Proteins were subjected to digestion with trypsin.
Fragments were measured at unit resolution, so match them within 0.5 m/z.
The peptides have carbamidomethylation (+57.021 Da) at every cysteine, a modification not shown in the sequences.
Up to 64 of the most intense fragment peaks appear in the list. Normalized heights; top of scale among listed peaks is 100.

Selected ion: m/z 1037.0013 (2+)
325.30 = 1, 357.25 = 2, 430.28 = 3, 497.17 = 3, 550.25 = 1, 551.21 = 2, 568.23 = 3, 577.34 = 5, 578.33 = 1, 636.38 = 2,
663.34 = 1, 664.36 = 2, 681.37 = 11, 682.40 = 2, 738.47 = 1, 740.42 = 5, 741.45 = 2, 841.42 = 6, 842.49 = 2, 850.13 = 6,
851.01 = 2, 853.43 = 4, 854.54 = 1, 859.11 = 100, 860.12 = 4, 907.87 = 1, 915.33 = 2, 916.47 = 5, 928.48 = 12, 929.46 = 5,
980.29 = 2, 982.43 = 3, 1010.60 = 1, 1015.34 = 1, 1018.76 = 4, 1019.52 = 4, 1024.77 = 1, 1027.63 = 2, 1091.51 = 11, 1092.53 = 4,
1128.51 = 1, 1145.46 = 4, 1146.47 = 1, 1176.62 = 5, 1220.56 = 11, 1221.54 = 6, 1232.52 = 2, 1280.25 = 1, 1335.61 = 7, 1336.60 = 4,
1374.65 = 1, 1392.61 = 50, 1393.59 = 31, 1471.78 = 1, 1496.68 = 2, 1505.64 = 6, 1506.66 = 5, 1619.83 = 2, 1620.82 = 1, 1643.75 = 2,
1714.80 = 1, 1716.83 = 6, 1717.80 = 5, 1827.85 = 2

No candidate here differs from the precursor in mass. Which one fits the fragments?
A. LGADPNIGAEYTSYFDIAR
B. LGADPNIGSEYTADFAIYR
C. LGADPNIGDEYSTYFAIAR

C; LGADPNIGDEYSTYFAIAR. The matched b and y ions number 14 for A, 12 for B and 27 for C.

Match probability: 99%
Peak annotations: 430.28 (y4), 550.25 (b6-H2O), 551.21 (b6-NH3), 568.23 (b6), 577.34 (y5), 578.33 (y5 M+1), 663.34 (b7-H2O), 664.36 (b7-NH3), 681.37 (b7), 682.40 (b7 M+1), 740.42 (y6), 741.45 (y6 M+1), 841.42 (y7), 842.49 (y7 M+1), 853.43 (b9), 854.54 (b9 M+1), 859.11 (y15 2+), 916.47 (y16 2+), 928.48 (y8), 929.46 (y8 M+1), 982.43 (b10), 1091.51 (y9), 1092.53 (y9 M+1), 1128.51 (b11-NH3), 1145.46 (b11), 1146.47 (b11 M+1), 1220.56 (y10), 1221.54 (y10 M+1), 1232.52 (b12), 1335.61 (y11), 1336.60 (y11 M+1), 1374.65 (y12-H2O), 1392.61 (y12), 1393.59 (y12 M+1), 1496.68 (b14), 1505.64 (y13), 1506.66 (y13 M+1), 1619.83 (y14), 1620.82 (y14 M+1), 1643.75 (b15), 1714.80 (b16), 1716.83 (y15), 1717.80 (y15 M+1), 1827.85 (b17)